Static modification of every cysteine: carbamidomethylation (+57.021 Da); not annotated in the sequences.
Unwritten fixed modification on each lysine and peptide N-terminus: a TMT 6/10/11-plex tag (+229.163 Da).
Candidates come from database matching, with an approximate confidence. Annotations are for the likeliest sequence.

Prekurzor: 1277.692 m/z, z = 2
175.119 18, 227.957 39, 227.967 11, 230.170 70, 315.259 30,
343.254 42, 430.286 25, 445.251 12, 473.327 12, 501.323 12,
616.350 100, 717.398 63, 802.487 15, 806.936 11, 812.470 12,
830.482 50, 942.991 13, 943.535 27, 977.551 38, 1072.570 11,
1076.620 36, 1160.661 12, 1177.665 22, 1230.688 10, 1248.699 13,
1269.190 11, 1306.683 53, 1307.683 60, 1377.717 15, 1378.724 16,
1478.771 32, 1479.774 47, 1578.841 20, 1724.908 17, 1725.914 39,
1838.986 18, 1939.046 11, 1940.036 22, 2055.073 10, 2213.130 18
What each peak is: 175.12 = y1, 445.25 = y4, 943.54 = y10, 1072.57 = y11, 1306.68 = y13, 1377.72 = y14, 1478.77 = y15, 1724.91 = y17, 1939.05 = y19, 343.25 = b1, 430.29 = b2, 501.32 = b3, 616.35 = b4, 717.40 = b5, 830.48 = b6, 977.55 = b7, 1076.62 = b8, 1177.67 = b9, 1248.70 = b10, 812.47 = b6-H2O, 1230.69 = b10-H2O, 315.26 = a1, 473.33 = a3, 802.49 = a6, 1269.19 = prec-NH3(2+), 230.17 = intact tag, 1307.68 = y13 13C, 1378.72 = y14 13C, 1479.77 = y15 13C, 1940.04 = y19 13C
Peptide: ISADTIFVTAPHEASGGIIGVNR
Probability: 99%
Alternative assignments: none found
Mods: only the fixed ones | Calculated monoisotopic mass: 2553.3754 Da | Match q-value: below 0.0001 | Species: Drosophila melanogaster

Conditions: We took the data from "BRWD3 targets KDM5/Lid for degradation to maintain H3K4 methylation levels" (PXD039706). Species sampled: Drosophila melanogaster. Sample details: material: embryos; time: 18-24 h after egg laying; extract: anti-HA immunoprecipitation; mixed conditions: BRWD3-HA IP and Oregon-R control IP, 3 replicates each. Digested with trypsin. Acquired on Orbitrap Fusion with HCD.